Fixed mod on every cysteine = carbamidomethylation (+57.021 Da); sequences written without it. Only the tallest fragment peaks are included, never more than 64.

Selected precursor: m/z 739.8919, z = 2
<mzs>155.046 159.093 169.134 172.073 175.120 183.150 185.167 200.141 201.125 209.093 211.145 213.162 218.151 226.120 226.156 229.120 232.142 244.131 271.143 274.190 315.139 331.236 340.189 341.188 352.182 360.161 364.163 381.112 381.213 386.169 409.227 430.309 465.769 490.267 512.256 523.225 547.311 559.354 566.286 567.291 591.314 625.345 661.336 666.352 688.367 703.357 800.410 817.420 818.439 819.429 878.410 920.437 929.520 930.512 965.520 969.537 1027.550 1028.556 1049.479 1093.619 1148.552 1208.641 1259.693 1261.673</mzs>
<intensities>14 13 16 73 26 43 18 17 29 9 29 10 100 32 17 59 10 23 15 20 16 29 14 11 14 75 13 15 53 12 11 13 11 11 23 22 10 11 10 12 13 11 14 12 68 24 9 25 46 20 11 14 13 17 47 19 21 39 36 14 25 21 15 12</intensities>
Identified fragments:
218.151: y2
331.236: y3
430.309: y4
559.354: y5
965.520: y8
1093.619: y9
547.311: y9^2
1208.641: y10
172.073: b2
271.143: b3
386.169: b4
661.336: b6
920.437: b8
1049.479: b9
1148.552: b10
200.141: y2-18
201.125: y2-17
155.046: b2-17
Best candidate: GNVDKFCVEVLAK
ID confidence: 99%
Other candidates: none in contention
Chemical formula: C65H107N17O20S | Precursor mass error: +6.3 ppm | Share of listed intensity explained: 33% | Bonds covered: 9 of 12 | Observed mass: 1477.769 Da | Stretches of unproven order: G1-N2, C7-V8, A12-K13
Another precursor seems to contribute: KPQPDHILVTEPKDEPVPLEPTSEVR/4 at m/z 738.40, with y1 175.120, b2 226.156, y2 274.190, y4 490.267, y5 591.314, y6 688.367, b6 703.357, y9 1027.550

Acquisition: The sample is from Bombyx mori. Sample details: material: whole animal; time: egg, freshly laid (white); stage: egg. Digested with trypsin. MS instrument: Orbitrap Exploris 480 | fragmentation: HCD.